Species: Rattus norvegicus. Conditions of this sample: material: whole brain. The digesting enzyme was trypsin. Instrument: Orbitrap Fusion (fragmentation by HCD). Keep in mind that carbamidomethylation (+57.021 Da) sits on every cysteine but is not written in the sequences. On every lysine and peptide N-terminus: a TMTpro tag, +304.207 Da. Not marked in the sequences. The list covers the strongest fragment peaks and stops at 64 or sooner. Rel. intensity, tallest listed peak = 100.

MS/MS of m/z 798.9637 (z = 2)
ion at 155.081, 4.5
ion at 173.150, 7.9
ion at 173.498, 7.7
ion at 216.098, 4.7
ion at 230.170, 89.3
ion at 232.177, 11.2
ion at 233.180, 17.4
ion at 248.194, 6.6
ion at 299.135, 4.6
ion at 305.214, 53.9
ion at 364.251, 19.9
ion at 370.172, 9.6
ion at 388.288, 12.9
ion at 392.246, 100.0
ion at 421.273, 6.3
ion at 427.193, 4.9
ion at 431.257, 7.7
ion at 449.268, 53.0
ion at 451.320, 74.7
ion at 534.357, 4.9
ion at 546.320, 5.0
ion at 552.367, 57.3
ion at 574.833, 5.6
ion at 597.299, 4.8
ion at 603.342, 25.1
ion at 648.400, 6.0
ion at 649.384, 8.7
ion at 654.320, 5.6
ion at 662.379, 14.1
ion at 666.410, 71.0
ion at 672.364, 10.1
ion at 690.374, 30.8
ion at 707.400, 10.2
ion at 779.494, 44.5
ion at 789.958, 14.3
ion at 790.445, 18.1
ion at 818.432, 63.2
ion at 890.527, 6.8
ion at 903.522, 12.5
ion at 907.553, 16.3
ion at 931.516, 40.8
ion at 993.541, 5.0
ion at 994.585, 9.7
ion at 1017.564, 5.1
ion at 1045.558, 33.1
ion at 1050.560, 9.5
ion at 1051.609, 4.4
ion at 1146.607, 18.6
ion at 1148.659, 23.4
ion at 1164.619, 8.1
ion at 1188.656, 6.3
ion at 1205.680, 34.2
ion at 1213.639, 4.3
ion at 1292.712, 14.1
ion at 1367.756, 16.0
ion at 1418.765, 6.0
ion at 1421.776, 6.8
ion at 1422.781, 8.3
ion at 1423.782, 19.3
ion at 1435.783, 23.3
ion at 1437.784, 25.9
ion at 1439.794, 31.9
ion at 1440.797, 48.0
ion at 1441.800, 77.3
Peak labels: internal-GP at 155.081; internal-SQ at 216.098; internal-GPGS at 299.135; intact tag at 305.214; a1 at 364.251; internal-PGSQ at 370.172; b1 at 392.246; a2 at 421.273; b2-H2O at 431.257; b2 at 449.268; y1 at 451.320; y2-H2O at 534.357; b3 at 546.320; y2 at 552.367; y8^2 at 574.833; internal-PGSQLN at 597.299; b4 at 603.342; y3-H2O at 648.400; y3-NH3 at 649.384; a5 at 662.379; y3 at 666.410; b5-H2O at 672.364; b5 at 690.374; y4 at 779.494; parent-H2O^2 at 789.958; parent-NH3^2 at 790.445; b6 at 818.432; y5-NH3 at 890.527; a7 at 903.522; y5 at 907.553; b7 at 931.516; y6 at 994.585; a8 at 1017.564; b8 at 1045.558; y7 at 1051.609; b9 at 1146.607; y8 at 1148.659; y9-NH3 at 1188.656; y9 at 1205.680
Interpretation: SGPGSQLNTK
Confidence: secure, 99%
Runners-up: none
Modified residues: only the fixed ones; Theoretical neutral mass: 1595.9128 Da; Error: +0.0 ppm; Protein: Intersectin-1 (Itsn1, Q9WVE9); Position in protein: 188-197; Residues the ladder does not order: none